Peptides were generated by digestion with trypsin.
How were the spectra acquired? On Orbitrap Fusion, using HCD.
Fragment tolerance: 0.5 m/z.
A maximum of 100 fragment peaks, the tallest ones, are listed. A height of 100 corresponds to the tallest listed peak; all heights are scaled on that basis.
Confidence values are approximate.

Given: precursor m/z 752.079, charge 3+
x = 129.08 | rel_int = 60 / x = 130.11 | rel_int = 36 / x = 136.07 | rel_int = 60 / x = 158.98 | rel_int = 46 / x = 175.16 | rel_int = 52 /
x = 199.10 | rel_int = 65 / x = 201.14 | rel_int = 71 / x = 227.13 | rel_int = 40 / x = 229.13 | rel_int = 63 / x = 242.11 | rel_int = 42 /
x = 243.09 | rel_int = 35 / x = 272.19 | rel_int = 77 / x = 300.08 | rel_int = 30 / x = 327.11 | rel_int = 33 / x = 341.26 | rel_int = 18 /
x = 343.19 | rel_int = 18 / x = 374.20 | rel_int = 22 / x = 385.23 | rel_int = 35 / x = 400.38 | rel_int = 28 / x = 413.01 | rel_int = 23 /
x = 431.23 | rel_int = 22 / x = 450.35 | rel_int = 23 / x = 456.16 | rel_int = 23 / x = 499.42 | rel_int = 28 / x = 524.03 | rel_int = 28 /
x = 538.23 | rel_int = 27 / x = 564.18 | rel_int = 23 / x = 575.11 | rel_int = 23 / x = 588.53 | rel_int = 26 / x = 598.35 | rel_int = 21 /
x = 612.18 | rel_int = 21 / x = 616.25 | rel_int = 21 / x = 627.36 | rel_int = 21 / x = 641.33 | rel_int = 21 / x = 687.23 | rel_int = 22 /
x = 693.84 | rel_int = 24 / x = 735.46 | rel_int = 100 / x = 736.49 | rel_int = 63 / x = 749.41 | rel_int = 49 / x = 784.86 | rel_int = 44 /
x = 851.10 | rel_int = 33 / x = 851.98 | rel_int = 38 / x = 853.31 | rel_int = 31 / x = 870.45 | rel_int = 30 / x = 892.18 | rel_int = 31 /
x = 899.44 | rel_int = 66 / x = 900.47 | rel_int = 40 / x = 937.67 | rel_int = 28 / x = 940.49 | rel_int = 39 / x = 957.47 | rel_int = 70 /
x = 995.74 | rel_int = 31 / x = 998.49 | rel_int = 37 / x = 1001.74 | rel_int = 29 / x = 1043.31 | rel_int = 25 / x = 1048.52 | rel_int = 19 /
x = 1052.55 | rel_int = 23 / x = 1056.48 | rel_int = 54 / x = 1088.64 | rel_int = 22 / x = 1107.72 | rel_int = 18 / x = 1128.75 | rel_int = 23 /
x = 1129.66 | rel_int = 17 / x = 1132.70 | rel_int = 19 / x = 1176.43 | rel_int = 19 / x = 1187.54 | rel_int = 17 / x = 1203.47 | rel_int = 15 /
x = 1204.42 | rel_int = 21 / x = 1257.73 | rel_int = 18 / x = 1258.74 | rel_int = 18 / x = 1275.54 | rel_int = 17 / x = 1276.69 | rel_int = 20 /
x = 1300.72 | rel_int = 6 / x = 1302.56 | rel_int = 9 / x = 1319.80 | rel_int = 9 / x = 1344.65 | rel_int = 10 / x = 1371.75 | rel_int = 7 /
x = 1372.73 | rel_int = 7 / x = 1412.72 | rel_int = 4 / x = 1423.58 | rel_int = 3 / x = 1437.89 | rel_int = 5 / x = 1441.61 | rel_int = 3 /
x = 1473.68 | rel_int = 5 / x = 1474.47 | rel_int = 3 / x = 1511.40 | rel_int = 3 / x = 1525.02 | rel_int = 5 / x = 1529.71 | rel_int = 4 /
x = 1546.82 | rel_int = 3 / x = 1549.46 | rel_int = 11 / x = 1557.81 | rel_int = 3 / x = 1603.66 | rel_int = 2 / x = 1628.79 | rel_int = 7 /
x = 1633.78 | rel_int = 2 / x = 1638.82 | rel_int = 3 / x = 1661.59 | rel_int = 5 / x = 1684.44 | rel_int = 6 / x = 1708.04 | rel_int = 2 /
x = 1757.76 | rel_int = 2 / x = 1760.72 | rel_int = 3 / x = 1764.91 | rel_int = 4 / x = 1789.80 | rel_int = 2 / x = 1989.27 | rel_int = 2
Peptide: MNKEILAVVEAVSNEK[Carbamyl]ALPR
Match confidence: strong
Elemental formula: C97H168N28O31S; Calculated mass: 2253.2151 Da; Intensity explained: 25%; Bonds covered: 12 of 19; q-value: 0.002
Assignments:
m/z 175.16: y1
m/z 272.19: y2
m/z 385.23: y3
m/z 456.16: y4
m/z 627.36: y5
m/z 870.45: y7
m/z 957.47: y8
m/z 1056.48: y9
m/z 1638.82: y15
m/z 374.20: b3
m/z 616.25: b5
m/z 899.44: b8
m/z 450.35: b8++
m/z 998.49: b9
m/z 598.35: b5-H2O
m/z 564.18: y10++ or b10++
m/z 900.47: b8 isotope